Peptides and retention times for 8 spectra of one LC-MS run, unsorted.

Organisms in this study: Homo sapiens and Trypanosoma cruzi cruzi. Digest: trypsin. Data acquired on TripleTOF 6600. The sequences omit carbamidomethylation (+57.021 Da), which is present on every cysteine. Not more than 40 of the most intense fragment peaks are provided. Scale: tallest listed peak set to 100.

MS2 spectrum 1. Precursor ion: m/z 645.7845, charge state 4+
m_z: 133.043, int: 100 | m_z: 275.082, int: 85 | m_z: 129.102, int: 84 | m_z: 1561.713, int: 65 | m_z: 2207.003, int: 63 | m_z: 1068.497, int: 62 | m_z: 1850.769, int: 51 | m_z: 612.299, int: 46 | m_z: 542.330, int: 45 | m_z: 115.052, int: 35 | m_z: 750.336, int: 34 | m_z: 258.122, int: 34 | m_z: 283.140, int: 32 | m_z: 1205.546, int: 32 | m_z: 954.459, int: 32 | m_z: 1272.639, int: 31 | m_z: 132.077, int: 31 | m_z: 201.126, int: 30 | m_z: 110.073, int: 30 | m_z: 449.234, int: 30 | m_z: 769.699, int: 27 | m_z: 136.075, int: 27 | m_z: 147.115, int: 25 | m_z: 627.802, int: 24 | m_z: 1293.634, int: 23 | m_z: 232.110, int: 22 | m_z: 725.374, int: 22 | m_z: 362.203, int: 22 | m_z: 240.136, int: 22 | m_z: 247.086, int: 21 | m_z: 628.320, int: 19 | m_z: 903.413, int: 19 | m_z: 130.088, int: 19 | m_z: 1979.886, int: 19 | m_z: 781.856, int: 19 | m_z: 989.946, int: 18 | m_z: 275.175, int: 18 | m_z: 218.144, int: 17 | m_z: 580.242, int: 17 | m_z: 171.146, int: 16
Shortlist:
1) GGCVVEKECPCVHNNDLYSSGAK, confident
Peak labels: [(147.115, "y1"), (275.175, "y3"), (362.203, "y4"), (449.234, "y5"), (612.299, "y6"), (725.374, "y7"), (954.459, "y9"), (1068.497, "y10"), (1205.546, "y11"), (1561.713, "y14"), (1850.769, "y16"), (989.946, "y17++"), (2207.003, "y19"), (115.052, "b2"), (275.082, "b3"), (129.102, "y1-H2O"), (130.088, "y1-NH3"), (201.126, "y2-NH3"), (247.086, "a3"), (110.073, "immonium H"), (133.043, "immonium C(cam)"), (136.075, "immonium Y")]
Retention time: 17.0 min

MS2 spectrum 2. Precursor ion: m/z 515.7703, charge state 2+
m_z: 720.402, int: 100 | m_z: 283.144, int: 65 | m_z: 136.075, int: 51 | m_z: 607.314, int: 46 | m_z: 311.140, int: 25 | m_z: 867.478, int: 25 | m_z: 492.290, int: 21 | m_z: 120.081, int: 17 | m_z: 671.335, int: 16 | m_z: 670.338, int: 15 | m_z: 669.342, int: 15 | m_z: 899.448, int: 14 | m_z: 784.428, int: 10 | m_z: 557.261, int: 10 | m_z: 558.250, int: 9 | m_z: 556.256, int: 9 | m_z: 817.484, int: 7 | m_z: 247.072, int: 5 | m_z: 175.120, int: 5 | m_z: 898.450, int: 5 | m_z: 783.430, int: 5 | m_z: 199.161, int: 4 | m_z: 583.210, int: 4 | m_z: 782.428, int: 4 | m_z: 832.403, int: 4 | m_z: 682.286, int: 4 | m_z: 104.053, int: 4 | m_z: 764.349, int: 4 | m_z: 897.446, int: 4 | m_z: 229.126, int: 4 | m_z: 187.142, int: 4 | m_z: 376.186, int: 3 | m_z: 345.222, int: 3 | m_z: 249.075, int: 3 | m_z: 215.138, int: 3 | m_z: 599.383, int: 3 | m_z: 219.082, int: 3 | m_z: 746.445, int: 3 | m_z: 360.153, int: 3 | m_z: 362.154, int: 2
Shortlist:
1) YFIDFVAR, confident
Peak labels: [(175.120, "y1"), (345.222, "y3"), (492.290, "y4"), (607.314, "y5"), (720.402, "y6"), (867.478, "y7"), (311.140, "b2"), (229.126, "y2-NH3"), (283.144, "a2"), (376.186, "internal-FID"), (120.081, "immonium F"), (136.075, "immonium Y")]
Retention time: 37.2 min

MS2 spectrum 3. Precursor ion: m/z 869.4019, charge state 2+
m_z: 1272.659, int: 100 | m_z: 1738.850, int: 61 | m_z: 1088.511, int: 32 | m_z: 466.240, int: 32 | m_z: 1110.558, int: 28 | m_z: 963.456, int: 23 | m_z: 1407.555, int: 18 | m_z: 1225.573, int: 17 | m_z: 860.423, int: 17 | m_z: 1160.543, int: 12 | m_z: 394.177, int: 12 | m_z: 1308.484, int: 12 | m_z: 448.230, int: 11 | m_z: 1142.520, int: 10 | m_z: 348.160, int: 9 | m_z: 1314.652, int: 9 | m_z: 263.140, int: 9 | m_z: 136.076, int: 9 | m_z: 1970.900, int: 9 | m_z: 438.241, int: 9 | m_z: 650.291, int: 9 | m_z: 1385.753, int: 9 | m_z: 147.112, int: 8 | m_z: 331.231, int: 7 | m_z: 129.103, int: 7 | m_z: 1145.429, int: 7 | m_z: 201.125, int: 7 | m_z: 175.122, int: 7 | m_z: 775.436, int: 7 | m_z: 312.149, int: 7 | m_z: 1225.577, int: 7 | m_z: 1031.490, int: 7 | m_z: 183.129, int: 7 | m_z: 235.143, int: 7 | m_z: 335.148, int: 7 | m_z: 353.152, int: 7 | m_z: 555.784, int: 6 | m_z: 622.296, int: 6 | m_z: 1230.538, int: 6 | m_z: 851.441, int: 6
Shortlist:
1) TYTFHGDCYYVLAK, confident
Peak labels: [(147.112, "y1"), (331.231, "y3"), (1031.490, "y8"), (1088.511, "y9"), (1225.573, "y10"), (650.291, "b5"), (1145.429, "b9"), (1308.484, "b10"), (1407.555, "b11"), (129.103, "y1-H2O"), (201.125, "y2-NH3"), (348.160, "b3-H2O"), (622.296, "a5"), (136.076, "immonium Y")]
Retention time: 21.4 min

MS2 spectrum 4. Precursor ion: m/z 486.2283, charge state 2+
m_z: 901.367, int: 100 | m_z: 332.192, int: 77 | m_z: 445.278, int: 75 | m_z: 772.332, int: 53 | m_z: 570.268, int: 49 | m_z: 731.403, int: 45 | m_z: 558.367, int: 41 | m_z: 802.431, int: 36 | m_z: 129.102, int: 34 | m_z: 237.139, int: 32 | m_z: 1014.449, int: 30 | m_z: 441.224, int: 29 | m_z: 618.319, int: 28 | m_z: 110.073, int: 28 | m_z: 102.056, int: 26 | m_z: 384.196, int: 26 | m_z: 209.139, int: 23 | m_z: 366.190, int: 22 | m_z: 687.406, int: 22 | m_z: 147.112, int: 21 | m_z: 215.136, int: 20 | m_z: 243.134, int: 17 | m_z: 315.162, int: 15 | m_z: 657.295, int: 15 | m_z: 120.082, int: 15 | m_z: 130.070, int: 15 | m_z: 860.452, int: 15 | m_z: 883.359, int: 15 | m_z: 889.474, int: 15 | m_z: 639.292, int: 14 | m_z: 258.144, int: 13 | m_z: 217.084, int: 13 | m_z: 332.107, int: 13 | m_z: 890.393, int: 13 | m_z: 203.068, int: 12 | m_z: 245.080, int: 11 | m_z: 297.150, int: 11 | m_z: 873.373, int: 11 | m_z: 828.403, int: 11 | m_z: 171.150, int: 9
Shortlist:
1) KEGSEMYK, confident
Peak labels: [(147.112, "y1"), (441.224, "y3"), (570.268, "y4"), (657.295, "y5"), (258.144, "b2"), (315.162, "b3"), (129.102, "y1-H2O"), (639.292, "y5-H2O"), (297.150, "b3-H2O"), (102.056, "immonium E")]
Retention time: 30.9 min

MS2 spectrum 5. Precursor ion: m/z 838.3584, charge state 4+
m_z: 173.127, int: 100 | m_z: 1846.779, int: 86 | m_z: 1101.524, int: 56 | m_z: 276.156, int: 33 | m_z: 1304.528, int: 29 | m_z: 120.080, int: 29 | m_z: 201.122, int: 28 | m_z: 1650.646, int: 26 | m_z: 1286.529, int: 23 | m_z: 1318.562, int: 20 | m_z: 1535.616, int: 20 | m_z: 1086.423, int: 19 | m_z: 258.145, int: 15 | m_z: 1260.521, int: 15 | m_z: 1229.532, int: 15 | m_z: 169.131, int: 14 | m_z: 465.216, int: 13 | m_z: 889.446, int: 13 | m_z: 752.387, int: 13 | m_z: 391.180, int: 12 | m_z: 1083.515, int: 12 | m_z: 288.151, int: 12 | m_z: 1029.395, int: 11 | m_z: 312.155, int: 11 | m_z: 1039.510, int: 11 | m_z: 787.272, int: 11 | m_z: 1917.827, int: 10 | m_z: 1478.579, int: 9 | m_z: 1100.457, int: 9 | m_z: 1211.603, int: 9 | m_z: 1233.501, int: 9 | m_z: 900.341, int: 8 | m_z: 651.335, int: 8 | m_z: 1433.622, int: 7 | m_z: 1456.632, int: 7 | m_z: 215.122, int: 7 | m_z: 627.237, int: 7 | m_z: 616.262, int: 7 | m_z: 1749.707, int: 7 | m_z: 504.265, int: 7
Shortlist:
1) SLSEADSHCLEGFAPVDGCGCPDHTFLDEK, confident
Peak labels: [(276.156, "y2"), (391.180, "y3"), (504.265, "y4"), (651.335, "y5"), (752.387, "y6"), (889.446, "y7"), (1101.524, "y9"), (1318.562, "y11"), (1478.579, "y12"), (1535.616, "y13"), (1650.646, "y14"), (1749.707, "y15"), (1846.779, "y16"), (616.262, "y16+++"), (1917.827, "y17"), (201.122, "b2"), (288.151, "b3"), (1100.457, "b10"), (1229.532, "b11"), (1286.529, "b12"), (1433.622, "b13"), (258.145, "y2-H2O"), (1083.515, "y9-H2O"), (173.127, "a2"), (312.155, "internal-PVD"), (120.080, "immonium F")]
Retention time: 37.4 min

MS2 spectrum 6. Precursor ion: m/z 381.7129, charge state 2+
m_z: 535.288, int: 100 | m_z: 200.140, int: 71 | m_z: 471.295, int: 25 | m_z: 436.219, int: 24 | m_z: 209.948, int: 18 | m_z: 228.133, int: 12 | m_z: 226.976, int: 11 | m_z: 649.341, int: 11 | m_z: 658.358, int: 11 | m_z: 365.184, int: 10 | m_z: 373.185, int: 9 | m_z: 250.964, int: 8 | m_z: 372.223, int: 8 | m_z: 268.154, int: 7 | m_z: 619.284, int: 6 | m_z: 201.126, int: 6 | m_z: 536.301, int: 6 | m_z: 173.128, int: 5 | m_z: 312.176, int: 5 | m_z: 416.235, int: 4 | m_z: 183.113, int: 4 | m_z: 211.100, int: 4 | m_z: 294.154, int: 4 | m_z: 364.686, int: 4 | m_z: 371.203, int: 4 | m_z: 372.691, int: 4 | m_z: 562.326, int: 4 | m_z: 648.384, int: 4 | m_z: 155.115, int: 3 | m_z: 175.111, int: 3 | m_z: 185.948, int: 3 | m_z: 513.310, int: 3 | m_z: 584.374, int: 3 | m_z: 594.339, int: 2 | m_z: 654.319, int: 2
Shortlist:
1) NIVAAM[Oxidation]K, confident
Peak labels: [(294.154, "y2"), (365.184, "y3"), (436.219, "y4"), (535.288, "y5"), (268.154, "y5++"), (648.384, "y6"), (228.133, "b2"), (372.223, "y4-CH4SO"), (584.374, "y6-CH4SO"), (200.140, "a2")]
Retention time: 15.3 min

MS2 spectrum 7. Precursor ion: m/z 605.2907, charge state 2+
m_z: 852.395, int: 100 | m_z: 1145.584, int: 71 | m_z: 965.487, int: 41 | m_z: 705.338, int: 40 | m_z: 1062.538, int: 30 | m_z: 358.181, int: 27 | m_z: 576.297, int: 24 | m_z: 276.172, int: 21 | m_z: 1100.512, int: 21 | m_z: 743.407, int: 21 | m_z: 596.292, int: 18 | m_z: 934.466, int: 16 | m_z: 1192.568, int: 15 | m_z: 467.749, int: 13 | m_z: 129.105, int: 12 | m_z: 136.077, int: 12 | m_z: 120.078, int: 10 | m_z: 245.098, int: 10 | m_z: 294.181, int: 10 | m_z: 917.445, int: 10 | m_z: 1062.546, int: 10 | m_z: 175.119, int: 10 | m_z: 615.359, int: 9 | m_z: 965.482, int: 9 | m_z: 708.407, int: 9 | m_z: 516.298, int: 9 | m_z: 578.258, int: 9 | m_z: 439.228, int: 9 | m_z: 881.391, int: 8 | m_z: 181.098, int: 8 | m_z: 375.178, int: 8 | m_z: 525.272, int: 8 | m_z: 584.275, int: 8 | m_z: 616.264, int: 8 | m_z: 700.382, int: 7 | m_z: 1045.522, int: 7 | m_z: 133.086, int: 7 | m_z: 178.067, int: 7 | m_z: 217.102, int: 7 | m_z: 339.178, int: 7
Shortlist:
1) M[Oxidation]PLFEHYTR, confident
Peak labels: [(175.119, "y1"), (439.228, "y3"), (576.297, "y4"), (705.338, "y5"), (852.395, "y6"), (965.482, "y7"), (1062.538, "y8"), (245.098, "b2"), (358.181, "b3"), (1045.522, "y8-NH3"), (181.098, "b2-CH4SO"), (294.181, "b3-CH4SO"), (217.102, "a2"), (596.292, "prec-H2O++"), (136.077, "immonium Y")]
Retention time: 19.6 min

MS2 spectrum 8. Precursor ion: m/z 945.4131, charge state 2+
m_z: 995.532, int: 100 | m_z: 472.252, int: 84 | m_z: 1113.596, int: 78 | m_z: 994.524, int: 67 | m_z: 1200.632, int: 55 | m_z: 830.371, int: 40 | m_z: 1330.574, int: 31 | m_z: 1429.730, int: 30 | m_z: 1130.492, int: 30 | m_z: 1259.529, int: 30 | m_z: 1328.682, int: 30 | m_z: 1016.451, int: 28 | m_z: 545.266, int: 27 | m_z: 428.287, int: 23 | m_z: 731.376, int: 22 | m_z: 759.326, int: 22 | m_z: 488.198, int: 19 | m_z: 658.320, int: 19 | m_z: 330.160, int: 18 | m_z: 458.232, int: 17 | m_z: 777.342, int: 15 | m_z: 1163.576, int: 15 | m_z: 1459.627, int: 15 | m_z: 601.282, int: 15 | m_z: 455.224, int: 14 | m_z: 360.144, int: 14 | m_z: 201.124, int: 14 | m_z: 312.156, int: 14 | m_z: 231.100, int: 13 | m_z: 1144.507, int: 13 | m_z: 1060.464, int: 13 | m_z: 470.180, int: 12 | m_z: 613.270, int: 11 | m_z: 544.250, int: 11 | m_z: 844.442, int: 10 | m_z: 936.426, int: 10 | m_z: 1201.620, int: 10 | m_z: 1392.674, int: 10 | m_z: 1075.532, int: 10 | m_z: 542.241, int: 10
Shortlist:
1) SLTEEAENWGDGEPNNK, confident
Peak labels: [(472.252, "y4"), (658.320, "y6"), (830.371, "y8"), (1016.451, "y9"), (1130.492, "y10"), (1259.529, "y11"), (1330.574, "y12"), (1459.627, "y13"), (201.124, "b2"), (1060.464, "b9"), (455.224, "y4-NH3"), (360.144, "internal-TEE")]
Retention time: 23.5 min